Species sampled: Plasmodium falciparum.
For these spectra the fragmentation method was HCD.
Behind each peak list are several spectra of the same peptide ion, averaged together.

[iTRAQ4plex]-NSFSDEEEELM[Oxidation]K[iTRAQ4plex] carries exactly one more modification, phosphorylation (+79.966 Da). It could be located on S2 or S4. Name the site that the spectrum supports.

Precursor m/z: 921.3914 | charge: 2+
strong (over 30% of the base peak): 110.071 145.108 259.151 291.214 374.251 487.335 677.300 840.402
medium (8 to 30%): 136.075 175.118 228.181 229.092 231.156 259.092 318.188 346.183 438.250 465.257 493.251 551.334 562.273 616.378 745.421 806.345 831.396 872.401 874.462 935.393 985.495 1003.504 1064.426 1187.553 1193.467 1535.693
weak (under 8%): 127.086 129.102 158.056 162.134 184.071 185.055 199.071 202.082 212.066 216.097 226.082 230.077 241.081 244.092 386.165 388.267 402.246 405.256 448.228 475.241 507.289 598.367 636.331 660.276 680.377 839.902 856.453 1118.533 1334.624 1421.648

A fit to b2 at 346.183 and b3 at 493.251 is obtained with S4 and not with S2. Assigned site S4: [iTRAQ4plex]-NSFS[Phospho]DEEEELM[Oxidation]K[iTRAQ4plex].

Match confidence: 0.99
Ions assigned:
m/z 145.108: whole tag
m/z 231.156: a1
m/z 241.081: EE-H2O internal
m/z 259.092: EE internal
m/z 259.151: b1
m/z 291.214: y1
m/z 318.188: a2
m/z 346.183: b2
m/z 374.251: y2-CH4SO
m/z 438.250: y2
m/z 465.257: a3
m/z 475.241: b3-H2O
m/z 487.335: y3-CH4SO
m/z 493.251: b3
m/z 551.334: y3
m/z 562.273: b4-H3PO4
m/z 616.378: y4-CH4SO
m/z 677.300: b5-H3PO4
m/z 680.377: y4
m/z 745.421: y5-CH4SO
m/z 806.345: b6-H3PO4
m/z 872.401: precursor-H3PO4++
m/z 874.462: y6-CH4SO
m/z 935.393: b7-H3PO4
m/z 1003.504: y7-CH4SO
m/z 1064.426: b8-H3PO4
m/z 1118.533: y8-CH4SO
m/z 1193.467: b9-H3PO4